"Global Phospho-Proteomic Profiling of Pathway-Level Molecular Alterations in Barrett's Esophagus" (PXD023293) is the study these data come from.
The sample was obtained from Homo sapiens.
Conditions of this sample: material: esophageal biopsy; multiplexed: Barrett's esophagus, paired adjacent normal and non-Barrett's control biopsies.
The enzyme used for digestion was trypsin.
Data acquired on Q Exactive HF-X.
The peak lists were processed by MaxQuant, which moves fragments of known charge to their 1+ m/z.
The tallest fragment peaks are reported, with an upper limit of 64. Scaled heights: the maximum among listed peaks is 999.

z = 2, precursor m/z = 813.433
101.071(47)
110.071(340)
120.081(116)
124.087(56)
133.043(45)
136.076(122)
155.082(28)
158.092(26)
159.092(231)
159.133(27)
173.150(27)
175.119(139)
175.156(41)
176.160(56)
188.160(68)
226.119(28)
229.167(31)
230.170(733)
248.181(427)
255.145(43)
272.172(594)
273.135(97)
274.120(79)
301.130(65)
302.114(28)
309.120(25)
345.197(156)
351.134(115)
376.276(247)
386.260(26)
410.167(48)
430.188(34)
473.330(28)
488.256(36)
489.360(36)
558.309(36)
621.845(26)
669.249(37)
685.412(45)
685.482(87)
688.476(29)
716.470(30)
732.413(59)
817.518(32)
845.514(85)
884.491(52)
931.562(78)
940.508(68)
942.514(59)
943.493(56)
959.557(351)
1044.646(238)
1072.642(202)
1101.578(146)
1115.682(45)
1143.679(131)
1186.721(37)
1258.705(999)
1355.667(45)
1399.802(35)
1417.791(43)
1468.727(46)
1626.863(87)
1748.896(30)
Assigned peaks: 136.076 (imm Y) | 159.092 (imm W) | 230.170 (intact tag) | 688.476 (a2+) | 716.470 (b2+) | 817.518 (a3+) | 845.514 (b3+) | 931.562 (a4+) | 959.557 (b4+) | 1044.646 (a5+) | 1072.642 (b5+) | 1115.682 (a6+) | 1143.679 (b6+) | 1258.705 (b7+)
Proposed sequence: (+229.16)-K(+229.16)EENLADWY (confidence 95%)
PTMs: a TMT 6/10/11-plex tag on the N-terminus and a TMT 6/10/11-plex tag on K1 | Elemental formula: C69[13C]8H114N14[15N]2O22 | Calculated monoisotopic mass: 1624.8503 Da | Intensity explained: 44% | Bonds covered: 6 of 8 | Source protein: Bifunctional glutamate/proline--tRNA ligase (EPRS1, P07814) | Location: 1020-1028 | Precursor neutral mass: 1624.851 Da | Residues the ladder does not order: K1-E2, W8-Y9